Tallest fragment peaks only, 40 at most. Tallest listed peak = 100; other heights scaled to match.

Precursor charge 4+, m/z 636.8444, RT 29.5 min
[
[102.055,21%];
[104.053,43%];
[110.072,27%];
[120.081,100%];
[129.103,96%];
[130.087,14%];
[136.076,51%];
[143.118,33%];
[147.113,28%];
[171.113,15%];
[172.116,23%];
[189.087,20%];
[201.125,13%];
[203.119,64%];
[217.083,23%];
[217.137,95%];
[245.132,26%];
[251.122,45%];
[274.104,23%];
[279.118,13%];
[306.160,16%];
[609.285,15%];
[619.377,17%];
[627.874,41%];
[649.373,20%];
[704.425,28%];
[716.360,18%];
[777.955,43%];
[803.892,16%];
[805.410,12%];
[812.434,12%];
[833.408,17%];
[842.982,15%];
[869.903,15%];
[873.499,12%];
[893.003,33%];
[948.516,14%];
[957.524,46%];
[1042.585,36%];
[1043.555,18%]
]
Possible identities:
1. MLSEGIETEFGILNKEHIKEVK - good, 90%
Mods: none
Formula: C113H186N28O36S
Mass error: +7.1 ppm
Matched intensity: 65%
Bonds covered: 8 of 21
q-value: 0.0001
Taxon: Methanococcus maripaludis
Observed mass: 2543.348 Da
Peak assignments: 102.06 (imm(E)); 104.05 (imm(M)); 110.07 (imm(H)); 120.08 (imm(F)); 129.10 (y1-18); 130.09 (y1-17); 143.12 (int(GI-28)); 147.11 (y1); 171.11 (int(GI)); 189.09 (int(SE-28)); 201.13 (int(LS)); 217.08 (int(SE)); 217.14 (a2); 245.13 (b2); 274.10 (int(SEG)); 619.38 (y10^2); 704.43 (y12^2); 777.96 (y13^2); 893.00 (y15^2); 948.52 (y16-18^2); 957.52 (y16^2); 1042.59 (y18^2)

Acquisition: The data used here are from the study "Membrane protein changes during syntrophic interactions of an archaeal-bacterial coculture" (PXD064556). Species listed for the study: Nitratidesulfovibrio vulgaris str. Hildenborough and Methanococcus maripaludis S2. Conditions of this sample: treatment: monoculture; material: whole cells; medium: CCMA medium, anaerobic, 37 °C; time: stationary phase. Protein cleavage by trypsin. For these measurements the instrument was Orbitrap Exploris 480 and fragmentation was done by HCD.